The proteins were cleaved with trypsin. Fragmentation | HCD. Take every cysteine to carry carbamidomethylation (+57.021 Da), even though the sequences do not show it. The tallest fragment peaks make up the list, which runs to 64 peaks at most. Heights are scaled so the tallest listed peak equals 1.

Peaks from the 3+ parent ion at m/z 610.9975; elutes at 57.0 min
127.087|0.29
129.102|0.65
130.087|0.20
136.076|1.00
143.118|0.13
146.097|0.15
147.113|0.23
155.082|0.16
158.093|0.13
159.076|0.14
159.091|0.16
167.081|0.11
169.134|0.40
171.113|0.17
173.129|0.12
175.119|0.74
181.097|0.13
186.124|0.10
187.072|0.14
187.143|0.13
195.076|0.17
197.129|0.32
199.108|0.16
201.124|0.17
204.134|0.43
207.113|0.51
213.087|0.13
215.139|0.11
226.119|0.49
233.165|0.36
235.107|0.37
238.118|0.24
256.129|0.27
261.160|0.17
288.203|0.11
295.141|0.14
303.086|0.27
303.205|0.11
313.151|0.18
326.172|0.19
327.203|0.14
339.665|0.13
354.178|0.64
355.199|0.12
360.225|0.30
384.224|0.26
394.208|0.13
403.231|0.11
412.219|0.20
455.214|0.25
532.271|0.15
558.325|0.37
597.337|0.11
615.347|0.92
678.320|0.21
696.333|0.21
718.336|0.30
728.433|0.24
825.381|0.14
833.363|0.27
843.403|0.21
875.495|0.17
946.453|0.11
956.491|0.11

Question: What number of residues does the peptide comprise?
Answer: 18 residues long.

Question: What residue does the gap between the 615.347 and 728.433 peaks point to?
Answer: The difference is 113.086, which corresponds to leucine or isoleucine (L/I), residue mass 113.084.

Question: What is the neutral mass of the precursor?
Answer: Take the m/z, subtract 1.00728, multiply what remains by 3, and you get 1829.971 Da.

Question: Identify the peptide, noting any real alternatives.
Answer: PQQPTGSFLFLGPTGVGK
Reliability: 99%

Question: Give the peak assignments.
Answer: y7 615.347, y1-H2O 129.102, b3 354.178, b2 226.119, y2 204.134, y6 558.325, y4 360.225, PTG internal 256.129, y8 728.433, PTG-H2O internal 238.118, y1 147.113, b8 843.403, b7 696.333, b7-H2O 678.320, y1-NH3 130.087, PTGVG internal 412.219, GPTG internal 313.151, y9 875.495, PTGV internal 355.199, y3 303.205, y7-H2O 597.337, b9 956.491, y2-H2O 186.124

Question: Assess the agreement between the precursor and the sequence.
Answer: We calculate m/z 610.9965, so the error is +1.7 ppm.

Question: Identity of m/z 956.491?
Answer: That's b9 at m/z 956.491, in other words the first 9 residues (PQQPTGSFL), charge 1+.

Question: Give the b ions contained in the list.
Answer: b2, b3, b7, b8 and b9.